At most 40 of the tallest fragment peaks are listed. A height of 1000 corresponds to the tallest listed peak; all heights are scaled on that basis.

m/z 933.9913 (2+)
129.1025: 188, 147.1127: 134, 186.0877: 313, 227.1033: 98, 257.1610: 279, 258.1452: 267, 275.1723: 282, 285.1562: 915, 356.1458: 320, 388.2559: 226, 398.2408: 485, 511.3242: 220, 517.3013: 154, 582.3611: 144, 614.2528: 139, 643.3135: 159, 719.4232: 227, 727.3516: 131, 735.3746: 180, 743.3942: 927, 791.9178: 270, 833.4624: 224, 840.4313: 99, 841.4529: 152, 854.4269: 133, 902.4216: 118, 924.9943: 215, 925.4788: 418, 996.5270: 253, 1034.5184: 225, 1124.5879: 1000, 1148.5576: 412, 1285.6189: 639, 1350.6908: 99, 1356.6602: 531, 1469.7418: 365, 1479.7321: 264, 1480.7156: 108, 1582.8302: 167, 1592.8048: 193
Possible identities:
1. NAVILAHNYQPEEIQK, 0.99
Chemical formula: C83H131N23O26 | Cleavages seen: 13 of 15 | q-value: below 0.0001 | Neutral mass: 1865.968 Da
Fragment assignments: 129.1025 -> y1-H2O | 147.1127 -> y1 | 186.0877 -> b2 | 227.1033 -> internal PE | 257.1610 -> a3 | 258.1452 -> y2-NH3 | 275.1723 -> y2 | 285.1562 -> b3 | 356.1458 -> internal PEE | 388.2559 -> y3 | 398.2408 -> b4 | 511.3242 -> b5 | 517.3013 -> y4 | 582.3611 -> b6 | 643.3135 -> y10^2 | 719.4232 -> b7 | 735.3746 -> y12^2 | 743.3942 -> y6 | 791.9178 -> y13^2 | 833.4624 -> b8 | 841.4529 -> y14^2 | 854.4269 -> y7-NH3 | 924.9943 -> p-H2O^2 | 925.4788 -> p-NH3^2 | 996.5270 -> b9 | 1034.5184 -> y8 | 1124.5879 -> b10 | 1148.5576 -> y9 | 1285.6189 -> y10 | 1350.6908 -> b12 | 1356.6602 -> y11 | 1469.7418 -> y12 | 1479.7321 -> b13 | 1582.8302 -> y13 | 1592.8048 -> b14

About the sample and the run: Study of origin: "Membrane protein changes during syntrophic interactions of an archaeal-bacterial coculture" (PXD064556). The study covers Nitratidesulfovibrio vulgaris str. Hildenborough and Methanococcus maripaludis S2. Conditions of this sample: treatment: monoculture; material: whole cells; medium: CCMA medium, anaerobic, 37 °C; time: stationary phase. Protein cleavage by trypsin. Data were collected with HCD fragmentation on Orbitrap Exploris 480.